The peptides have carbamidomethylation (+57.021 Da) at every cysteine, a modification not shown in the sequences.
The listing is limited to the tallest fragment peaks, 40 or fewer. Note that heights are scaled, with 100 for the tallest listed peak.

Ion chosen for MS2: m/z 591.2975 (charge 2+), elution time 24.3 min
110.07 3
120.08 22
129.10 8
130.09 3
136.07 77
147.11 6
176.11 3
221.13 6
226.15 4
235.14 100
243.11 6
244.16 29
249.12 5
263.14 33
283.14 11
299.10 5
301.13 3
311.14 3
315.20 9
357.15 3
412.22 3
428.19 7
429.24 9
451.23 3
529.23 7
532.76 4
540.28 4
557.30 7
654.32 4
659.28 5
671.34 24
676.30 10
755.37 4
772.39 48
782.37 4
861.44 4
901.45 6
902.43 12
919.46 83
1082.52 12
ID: VYFTNQNAPK, probability 0.99
PTMs: none
Elemental formula: C54H80N14O16
Bond coverage: 9 of 9
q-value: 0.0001
Taxon: Flavobacterium johnsoniae
Neutral mass: 1180.580 Da
Matched peaks:
120.08  imm(F)
129.10  y1-H2O
130.09  y1-NH3
136.07  imm(Y)
147.11  y1
221.13  int. FT-CO
226.15  y2-H2O
235.14  a2
243.11  int. NQ
244.16  y2
249.12  int. FT
263.14  b2
283.14  int. YF-CO
311.14  int. YF
315.20  y3
357.15  int. NQN
412.22  y4-NH3
428.19  int. NQNA
429.24  y4
451.23  y8-H2O(2+)
532.76  y9-H2O(2+)
540.28  y5-NH3
557.30  y5
654.32  y6-NH3
671.34  y6
755.37  y7-NH3
772.39  y7
901.45  y8-H2O
902.43  y8-NH3
919.46  y8
1082.52  y9

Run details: Derived from Flavobacterium johnsoniae UW101. Experimental condition: strain: UW101; material: soluble fraction; extract: SDS-PAGE gel bands, trypsin digest. Proteolysis: trypsin. Measurements were performed with Orbitrap Fusion Lumos as the instrument.